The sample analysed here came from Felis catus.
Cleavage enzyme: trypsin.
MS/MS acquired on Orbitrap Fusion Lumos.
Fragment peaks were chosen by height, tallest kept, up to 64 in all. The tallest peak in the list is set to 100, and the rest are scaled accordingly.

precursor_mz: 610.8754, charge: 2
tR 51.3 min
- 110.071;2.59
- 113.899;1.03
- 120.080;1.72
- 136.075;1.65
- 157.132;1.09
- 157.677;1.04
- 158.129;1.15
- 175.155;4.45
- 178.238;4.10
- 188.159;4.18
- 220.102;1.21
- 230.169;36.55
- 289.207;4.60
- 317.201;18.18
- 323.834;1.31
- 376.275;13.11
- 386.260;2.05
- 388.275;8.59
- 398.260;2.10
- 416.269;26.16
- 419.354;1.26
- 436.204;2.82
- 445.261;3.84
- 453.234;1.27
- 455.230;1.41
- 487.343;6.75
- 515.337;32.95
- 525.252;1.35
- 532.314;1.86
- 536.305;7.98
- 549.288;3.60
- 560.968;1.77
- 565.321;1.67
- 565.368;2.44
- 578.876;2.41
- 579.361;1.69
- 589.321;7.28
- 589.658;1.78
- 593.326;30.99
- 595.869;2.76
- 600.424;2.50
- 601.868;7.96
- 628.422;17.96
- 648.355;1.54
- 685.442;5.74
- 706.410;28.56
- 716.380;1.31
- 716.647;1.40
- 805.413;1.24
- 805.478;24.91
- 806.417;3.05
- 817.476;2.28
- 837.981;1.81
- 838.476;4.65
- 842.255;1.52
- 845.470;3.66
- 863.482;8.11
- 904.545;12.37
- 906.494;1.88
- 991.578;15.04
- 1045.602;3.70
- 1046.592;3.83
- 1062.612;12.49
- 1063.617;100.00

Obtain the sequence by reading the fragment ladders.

The precursor sits at m/z 610.8754 with charge 2+, so the neutral mass is 1219.736 Da.

y fragments, read from the C-terminus, starting with one water and one proton (19.018):
y1 376.275: +357.257 = K(+229.16)
y2 536.305: +160.030 = C(+57.02)
y3 593.326: +57.021 = G
y4 706.410: +113.084 = L/I
y5 805.478: +99.068 = V
y6 904.545: +99.067 = V
Last y ion to whole peptide (MH+): 316.20 = S with the terminal +229.16

From a start of one proton (1.007), the b ions read from the N-terminal end:
b1 317.201: +316.194 = S with the terminal +229.16
b2 416.269: +99.068 = V
b3 515.337: +99.068 = V
b4 628.422: +113.085 = L/I
b5 685.442: +57.020 = G
b6 845.470: +160.028 = C(+57.02)
Whole peptide (MH+, less water) minus the last b ion: 357.26 = K(+229.16)

The matched sequence, [TMT6plex]-SVVLGC[Carbamidomethyl]K[TMT6plex], has a theoretical mass of 1219.736 Da. The mass differences alone cannot distinguish L from I.

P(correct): 99%
Matched peaks:
mz,ion
230.169,tag ion
515.337,b3
593.326,y3
706.410,y4
416.269,b2
805.478,y5
317.201,b1
628.422,b4
376.275,y1
904.545,y6
388.275,a2
536.305,y2
601.868,parent-H2O(2+)
487.343,a3
685.442,b5
289.207,a1
845.470,b6
600.424,a4
817.476,a6
398.260,b2-H2O